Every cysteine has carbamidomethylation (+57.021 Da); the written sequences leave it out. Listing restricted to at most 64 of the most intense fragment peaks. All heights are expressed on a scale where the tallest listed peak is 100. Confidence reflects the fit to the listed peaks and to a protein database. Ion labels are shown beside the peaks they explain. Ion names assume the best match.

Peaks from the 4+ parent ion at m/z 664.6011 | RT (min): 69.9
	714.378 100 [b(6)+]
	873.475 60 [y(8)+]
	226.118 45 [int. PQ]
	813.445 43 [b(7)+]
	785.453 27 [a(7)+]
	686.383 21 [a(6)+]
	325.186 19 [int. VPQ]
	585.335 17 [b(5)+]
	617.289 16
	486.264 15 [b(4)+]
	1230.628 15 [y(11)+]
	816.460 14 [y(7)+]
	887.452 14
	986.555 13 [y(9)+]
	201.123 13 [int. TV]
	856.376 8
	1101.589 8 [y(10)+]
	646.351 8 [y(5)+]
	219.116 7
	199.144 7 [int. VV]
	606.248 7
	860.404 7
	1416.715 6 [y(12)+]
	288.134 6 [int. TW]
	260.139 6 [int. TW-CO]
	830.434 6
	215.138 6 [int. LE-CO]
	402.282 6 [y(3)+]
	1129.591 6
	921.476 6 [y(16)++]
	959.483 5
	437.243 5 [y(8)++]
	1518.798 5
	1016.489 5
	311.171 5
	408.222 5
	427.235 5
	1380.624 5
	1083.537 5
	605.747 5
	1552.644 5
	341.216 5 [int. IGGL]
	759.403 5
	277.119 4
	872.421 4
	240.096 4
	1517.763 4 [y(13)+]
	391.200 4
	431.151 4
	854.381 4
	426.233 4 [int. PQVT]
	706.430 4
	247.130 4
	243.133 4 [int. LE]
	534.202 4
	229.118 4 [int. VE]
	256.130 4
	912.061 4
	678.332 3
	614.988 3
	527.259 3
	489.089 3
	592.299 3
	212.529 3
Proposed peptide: RETVVEVPQVTWEDIGGLEDVKR selected as M+1
Est. probability: 0.90
Mods: none | Formula: C116H188N32O39 | Theoretical neutral mass: 2653.3711 Da | Cleavages seen: 13 of 22 | Organism: Homo sapiens

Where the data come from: Source species: Homo sapiens. Recorded for this sample: clinical group: rheumatoid arthritis; material: CD56+ NK cells; treatment: tocilizumab; time: 4 months; method: LC-MS/MS Q Exactive. Fragmentation technique: HCD.